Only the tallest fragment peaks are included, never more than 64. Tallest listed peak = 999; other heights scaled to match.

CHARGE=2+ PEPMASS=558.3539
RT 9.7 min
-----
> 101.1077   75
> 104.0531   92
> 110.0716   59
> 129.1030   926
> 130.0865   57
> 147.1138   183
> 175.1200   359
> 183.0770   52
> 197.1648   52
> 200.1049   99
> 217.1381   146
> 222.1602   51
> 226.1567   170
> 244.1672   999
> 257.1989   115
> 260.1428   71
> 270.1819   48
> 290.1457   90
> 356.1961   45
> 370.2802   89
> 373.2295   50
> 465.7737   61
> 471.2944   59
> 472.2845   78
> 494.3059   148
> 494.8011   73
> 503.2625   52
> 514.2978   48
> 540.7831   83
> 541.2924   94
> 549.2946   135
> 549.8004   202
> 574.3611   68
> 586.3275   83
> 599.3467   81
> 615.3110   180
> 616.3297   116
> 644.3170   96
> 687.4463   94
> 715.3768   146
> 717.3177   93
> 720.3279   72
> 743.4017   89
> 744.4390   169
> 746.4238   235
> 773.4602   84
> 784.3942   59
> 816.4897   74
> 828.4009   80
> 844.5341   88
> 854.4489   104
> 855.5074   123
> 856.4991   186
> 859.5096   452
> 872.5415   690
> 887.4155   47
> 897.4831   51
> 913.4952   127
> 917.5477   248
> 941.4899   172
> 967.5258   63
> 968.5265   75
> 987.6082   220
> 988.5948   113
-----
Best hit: KKLFQAGVPK
Conf.: 99%
Could also be: -
PTMs: none | Calculated monoisotopic mass: 1114.6863 Da | Mass error: +6.3 ppm | Bond coverage: 6 of 9 | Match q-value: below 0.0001 | Source protein: Small ribosomal subunit protein uS3 (rpsC, A0A8S0XVA3) | Organism: Acididesulfobacillus acetoxydans | Observed mass: 1114.693 Da
Peaks accounted for:
-----
> 101.1077   75 "a1"
> 104.0531   92 "n/a"
> 110.0716   59 "n/a"
> 129.1030   926 "y1-H2O"
> 130.0865   57 "y1-NH3"
> 147.1138   183 "y1"
> 175.1200   359 "n/a"
> 183.0770   52 "n/a"
> 197.1648   52 "n/a"
> 200.1049   99 "n/a"
> 217.1381   146 "n/a"
> 222.1602   51 "n/a"
> 226.1567   170 "y2-H2O"
> 244.1672   999 "y2"
> 257.1989   115 "b2"
> 260.1428   71 "n/a"
> 270.1819   48 "n/a"
> 290.1457   90 "n/a"
> 356.1961   45 "internal QAGV"
> 370.2802   89 "b3"
> 373.2295   50 "n/a"
> 465.7737   61 "n/a"
> 471.2944   59 "y5"
> 472.2845   78 "n/a"
> 494.3059   148 "y9²⁺"
> 494.8011   73 "n/a"
> 503.2625   52 "n/a"
> 514.2978   48 "n/a"
> 540.7831   83 "n/a"
> 541.2924   94 "n/a"
> 549.2946   135 "n/a"
> 549.8004   202 "n/a"
> 574.3611   68 "n/a"
> 586.3275   83 "n/a"
> 599.3467   81 "n/a"
> 615.3110   180 "n/a"
> 616.3297   116 "n/a"
> 644.3170   96 "n/a"
> 687.4463   94 "n/a"
> 715.3768   146 "n/a"
> 717.3177   93 "n/a"
> 720.3279   72 "n/a"
> 743.4017   89 "n/a"
> 744.4390   169 "n/a"
> 746.4238   235 "y7"
> 773.4602   84 "n/a"
> 784.3942   59 "n/a"
> 816.4897   74 "n/a"
> 828.4009   80 "n/a"
> 844.5341   88 "n/a"
> 854.4489   104 "n/a"
> 855.5074   123 "b8-NH3"
> 856.4991   186 "n/a"
> 859.5096   452 "y8"
> 872.5415   690 "b8"
> 887.4155   47 "n/a"
> 897.4831   51 "n/a"
> 913.4952   127 "n/a"
> 917.5477   248 "n/a"
> 941.4899   172 "n/a"
> 967.5258   63 "n/a"
> 968.5265   75 "n/a"
> 987.6082   220 "y9"
> 988.5948   113 "n/a"
-----

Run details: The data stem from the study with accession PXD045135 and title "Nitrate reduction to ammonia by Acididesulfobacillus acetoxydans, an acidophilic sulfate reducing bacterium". Origin (species): Acididesulfobacillus acetoxydans. Recorded for this sample: strain: DSM 29876; material: cells; medium: anoxic basal medium with glycerol and yeast extract; time: mid-exponential phase; treatment: sulfate as electron acceptor (20 mM sulfate). For digestion, trypsin was used. Fragmentation: HCD; instrument: Orbitrap Exploris 480.